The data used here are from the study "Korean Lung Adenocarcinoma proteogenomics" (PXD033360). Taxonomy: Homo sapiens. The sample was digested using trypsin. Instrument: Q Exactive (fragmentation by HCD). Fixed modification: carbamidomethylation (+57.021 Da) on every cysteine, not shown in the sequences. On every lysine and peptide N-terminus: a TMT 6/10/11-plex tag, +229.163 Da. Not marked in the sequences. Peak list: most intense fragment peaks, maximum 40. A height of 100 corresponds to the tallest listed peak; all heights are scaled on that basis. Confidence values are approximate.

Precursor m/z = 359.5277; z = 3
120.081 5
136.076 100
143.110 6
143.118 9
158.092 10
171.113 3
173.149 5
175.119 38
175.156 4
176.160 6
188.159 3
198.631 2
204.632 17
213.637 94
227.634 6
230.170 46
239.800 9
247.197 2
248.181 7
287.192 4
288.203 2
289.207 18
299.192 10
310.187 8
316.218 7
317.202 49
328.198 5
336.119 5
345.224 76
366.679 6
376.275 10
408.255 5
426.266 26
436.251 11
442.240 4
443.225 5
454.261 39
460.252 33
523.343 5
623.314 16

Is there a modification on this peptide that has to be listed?
None.

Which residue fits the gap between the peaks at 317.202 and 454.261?
A residue mass of 137.059, that of histidine (H), matches the observed gap of 137.059.

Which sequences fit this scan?
SHYDGIR
Conf.: secure, 99%

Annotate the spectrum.
175.119: y1 | 288.203: y2 | 345.224: y3 | 460.252: y4 | 623.314: y5 | 317.202: b1 | 454.261: b2 | 227.634: b2 2+ | 366.679: b4 2+ | 158.092: y1-NH3 | 328.198: y3-NH3 | 442.240: y4-H2O | 443.225: y4-NH3 | 436.251: b2-H2O | 289.207: a1 | 426.266: a2 | 143.118: internal GI-CO | 171.113: internal GI | 336.119: internal YDG | 136.076: immonium Y | 230.170: whole tag